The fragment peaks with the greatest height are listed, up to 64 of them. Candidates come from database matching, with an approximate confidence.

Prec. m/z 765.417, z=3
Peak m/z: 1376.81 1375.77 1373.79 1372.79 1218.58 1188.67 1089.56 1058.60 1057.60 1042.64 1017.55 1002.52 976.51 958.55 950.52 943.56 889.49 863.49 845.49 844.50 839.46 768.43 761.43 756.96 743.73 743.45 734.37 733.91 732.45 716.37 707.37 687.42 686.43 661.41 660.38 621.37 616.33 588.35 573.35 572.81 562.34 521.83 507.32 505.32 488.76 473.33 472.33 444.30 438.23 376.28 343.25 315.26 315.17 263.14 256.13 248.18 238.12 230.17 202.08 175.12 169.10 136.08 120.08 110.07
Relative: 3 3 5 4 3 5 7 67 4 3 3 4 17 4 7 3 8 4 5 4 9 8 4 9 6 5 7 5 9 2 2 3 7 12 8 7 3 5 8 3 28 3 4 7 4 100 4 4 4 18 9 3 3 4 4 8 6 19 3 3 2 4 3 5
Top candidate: [TMT6plex]-ETTVTQSPASLSMAVGEK[TMT6plex], 0.99
Calculated mass: 2293.2241 Da | Explained intensity: 28% | Backbone bonds with an ion: 11 of 17 | Observed mass: 2293.229 Da
Peak labels:
230.17: whole tag
238.12: int(SPA-H2O)
256.13: int(SPA)
376.28: y1
505.32: y2
562.34: y3
660.38: b4
661.41: y4
732.45: y5
761.43: b5
863.49: y6
889.49: b6
950.52: y7
976.51: b7
Looks chimeric with: [TMT6plex]-LTELGTVDPK[TMT6plex] [z=2] - b2 444.30, y2 473.33, b3 573.35, y3 588.35, b4 686.43, y4 687.42, b5 743.45, b6 844.50, y6 845.49, b7 943.56, b8 1058.60, y9 1188.67

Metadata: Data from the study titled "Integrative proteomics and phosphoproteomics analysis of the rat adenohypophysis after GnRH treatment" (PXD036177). Taxonomy: Rattus norvegicus. Sample details: material: adenohypophysis; multiplexed conditions: negative control and GnRH (gonadorelin) treated. Peptides were generated by digestion with trypsin. Spectra from Q Exactive HF, fragmentation method HCD.